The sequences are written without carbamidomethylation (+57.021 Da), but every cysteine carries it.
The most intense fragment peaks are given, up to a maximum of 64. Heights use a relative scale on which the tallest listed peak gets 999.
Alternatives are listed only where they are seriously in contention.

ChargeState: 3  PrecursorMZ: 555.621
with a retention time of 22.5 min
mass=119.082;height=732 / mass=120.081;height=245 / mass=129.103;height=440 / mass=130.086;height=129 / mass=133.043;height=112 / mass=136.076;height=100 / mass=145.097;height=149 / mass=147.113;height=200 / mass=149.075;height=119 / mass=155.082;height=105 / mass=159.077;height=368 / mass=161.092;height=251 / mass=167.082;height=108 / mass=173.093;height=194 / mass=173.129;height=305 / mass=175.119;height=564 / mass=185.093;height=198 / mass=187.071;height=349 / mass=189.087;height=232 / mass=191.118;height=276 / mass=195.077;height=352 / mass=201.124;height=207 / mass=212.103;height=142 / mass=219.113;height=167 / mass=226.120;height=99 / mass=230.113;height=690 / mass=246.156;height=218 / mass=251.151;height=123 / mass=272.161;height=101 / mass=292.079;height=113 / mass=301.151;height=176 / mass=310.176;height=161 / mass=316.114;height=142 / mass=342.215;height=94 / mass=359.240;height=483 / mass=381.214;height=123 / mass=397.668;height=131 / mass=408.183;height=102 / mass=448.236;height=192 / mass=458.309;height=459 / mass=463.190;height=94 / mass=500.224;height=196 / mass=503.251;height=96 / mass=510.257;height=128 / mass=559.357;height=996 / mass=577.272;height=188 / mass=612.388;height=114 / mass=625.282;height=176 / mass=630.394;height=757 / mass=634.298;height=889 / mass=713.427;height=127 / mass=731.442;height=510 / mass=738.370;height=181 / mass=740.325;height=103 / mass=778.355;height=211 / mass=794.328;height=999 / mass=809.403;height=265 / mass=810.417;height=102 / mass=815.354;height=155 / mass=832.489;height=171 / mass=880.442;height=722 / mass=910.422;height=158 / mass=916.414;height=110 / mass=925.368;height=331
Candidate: TSDKAGDGTTTATVLAR
Reliability: 99%
Elemental formula: C67H117N21O28; Bond coverage: 10 of 16; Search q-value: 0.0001; Measured neutral mass: 1663.841 Da
Peak assignments: y1 +R 175.119, y2 +A 246.156, y3 +L 359.240, y4 +V 458.309, y5 +T 559.357, y6 +A 630.394, y7 +T 731.442, y8 +T 832.489, b2 +TS 189.087, b5 +DKA 503.251, y3-NH3 342.215, y6-H2O 612.388, y7-H2O 713.427, b9-H2O 815.354, b9-H2O 2+ 408.183, a2 161.092, int(ATV) 272.161
Likely co-fragmented peptide: TQAAIDEAYK (2+, m/z 555.28): y1 147.113, b2 230.113, b3 301.151, y2 310.176, y3 381.214, y4 510.257, y5 625.282, y6 738.370, y7 809.403, y8 880.442

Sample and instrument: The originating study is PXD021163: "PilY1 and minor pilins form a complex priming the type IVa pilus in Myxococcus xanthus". Source organism: Myxococcus xanthus DK 1622. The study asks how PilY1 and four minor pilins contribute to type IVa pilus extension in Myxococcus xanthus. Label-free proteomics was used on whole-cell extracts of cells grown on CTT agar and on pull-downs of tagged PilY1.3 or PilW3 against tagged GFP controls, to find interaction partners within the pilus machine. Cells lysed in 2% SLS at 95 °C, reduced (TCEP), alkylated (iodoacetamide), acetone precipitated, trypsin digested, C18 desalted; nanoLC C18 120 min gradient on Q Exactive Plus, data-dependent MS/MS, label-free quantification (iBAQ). Conditions of this sample: strain: DK1622 derivative. Digestion enzyme: trypsin.